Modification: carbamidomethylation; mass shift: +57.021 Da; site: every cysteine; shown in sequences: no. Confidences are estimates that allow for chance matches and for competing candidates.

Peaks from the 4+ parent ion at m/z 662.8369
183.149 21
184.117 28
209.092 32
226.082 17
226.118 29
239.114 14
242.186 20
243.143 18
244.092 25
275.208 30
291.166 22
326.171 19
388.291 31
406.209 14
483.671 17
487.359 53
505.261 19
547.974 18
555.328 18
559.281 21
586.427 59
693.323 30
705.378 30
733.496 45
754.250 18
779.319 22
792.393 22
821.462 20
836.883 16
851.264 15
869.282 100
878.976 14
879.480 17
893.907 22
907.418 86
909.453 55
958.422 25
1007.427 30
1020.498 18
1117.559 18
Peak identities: y2+ at 275.208, y3+ at 388.291, y4+ at 487.359, y5+ at 586.427, y6+ at 733.496, y14++ at 821.462, y14+++ at 547.974, y15++ at 878.976, b2+ at 243.143, b3+ at 406.209, b6+ at 779.319, b8+ at 1007.427, b14++ at 836.883, b15++ at 893.907, b16++ at 958.422, b2-NH3+ at 226.118, int EN-H2O at 226.082, int LK at 242.186, int EN at 244.092, y15++ isotope at 879.480
Hits:
1) NKYEDEIN(+0.98)HRTAAENEFVVLKK, probability 98%
Calculated monoisotopic mass: 2647.3242 Da | Mass error: -2.2 ppm | Order not shown by the fragments: N1-K2, E4-E6, H9-E14

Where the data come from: The sample analysed here came from Homo sapiens. Conditions of this sample: material: high-grade serous ovarian tumour tissue; clinical group: high-grade serous ovarian cancer. Protease used: trypsin. Tandem mass spectra were obtained by HCD.